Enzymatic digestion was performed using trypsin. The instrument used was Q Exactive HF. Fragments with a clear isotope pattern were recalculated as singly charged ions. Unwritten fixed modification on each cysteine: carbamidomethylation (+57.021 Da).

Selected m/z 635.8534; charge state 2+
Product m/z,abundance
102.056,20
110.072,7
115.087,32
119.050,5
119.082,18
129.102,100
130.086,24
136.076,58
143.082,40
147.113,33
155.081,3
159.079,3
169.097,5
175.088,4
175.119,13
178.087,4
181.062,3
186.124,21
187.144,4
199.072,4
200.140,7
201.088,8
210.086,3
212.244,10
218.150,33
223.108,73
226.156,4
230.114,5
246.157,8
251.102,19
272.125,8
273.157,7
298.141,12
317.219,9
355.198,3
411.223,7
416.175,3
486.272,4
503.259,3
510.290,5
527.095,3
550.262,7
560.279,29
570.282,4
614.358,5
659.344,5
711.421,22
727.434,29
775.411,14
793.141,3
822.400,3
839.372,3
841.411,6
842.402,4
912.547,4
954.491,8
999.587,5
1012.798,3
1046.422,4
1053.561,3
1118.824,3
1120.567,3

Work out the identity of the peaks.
{"102.056": "imm(E)", "115.087": "a2", "129.102": "y1-18", "130.086": "y1-17", "143.082": "b2", "147.113": "y1", "200.140": "y2-18", "218.150": "y2", "272.125": "b3", "273.157": "internal SGK", "298.141": "internal PAE", "317.219": "y3", "411.223": "internal PAEI", "416.175": "b5", "510.290": "internal PAEIV", "727.434": "y7", "841.411": "b9", "912.547": "y9", "954.491": "b10", "999.587": "y10", "1053.561": "b11"}

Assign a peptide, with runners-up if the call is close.
AAESGKPAEIVAK
ID confidence: almost certain
Other possibilities: none in contention